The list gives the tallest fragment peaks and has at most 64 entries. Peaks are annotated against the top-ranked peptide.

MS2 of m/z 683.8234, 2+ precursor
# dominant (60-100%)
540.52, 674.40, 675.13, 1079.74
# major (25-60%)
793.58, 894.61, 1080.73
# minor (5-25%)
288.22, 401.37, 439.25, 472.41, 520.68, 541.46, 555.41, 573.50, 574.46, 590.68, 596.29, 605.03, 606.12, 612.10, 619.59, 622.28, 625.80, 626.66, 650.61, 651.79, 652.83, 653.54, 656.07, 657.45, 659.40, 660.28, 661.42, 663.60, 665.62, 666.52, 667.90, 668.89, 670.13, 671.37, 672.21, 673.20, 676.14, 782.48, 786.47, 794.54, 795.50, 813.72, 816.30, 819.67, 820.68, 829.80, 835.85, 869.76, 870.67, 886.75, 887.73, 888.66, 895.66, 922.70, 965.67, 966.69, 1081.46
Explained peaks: 439.25 = y3 +YEK; 653.54 = y5 +DV; 782.48 = y6 +E; 869.76 = y7 +S; 1079.74 = y9 +PL; 540.52 = y9²⁺; 605.03 = y10²⁺ +E; 288.22 = b3 +TGE; 965.67 = y8-NH3; 675.13 = p-H2O²⁺; 870.67 = y7 isotope; 1080.73 = y9 isotope
Hits:
#1 TGEPLSEDVYEK, very high, 98%
Chemical formula: C59H91N13O24 | Calculated mass: 1365.6300 Da | Precursor error: +1.6 ppm | Matched intensity: 41% | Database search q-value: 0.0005 | Precursor neutral mass: 1365.632 Da | Residues whose order the peaks leave open: T1-G2, P4-L5, D8-V9, Y10-K12

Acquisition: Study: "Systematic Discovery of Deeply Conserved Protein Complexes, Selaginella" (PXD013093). The sample analysed here came from Selaginella moellendorffii. The sample: run type: fraction series; material: green tissue; extract: native protein extract, size exclusion chromatography; fraction: SEC fraction 23. The protease used was trypsin. Data acquired on Orbitrap Fusion Lumos. Fragment m/z values are accurate only to about 0.5.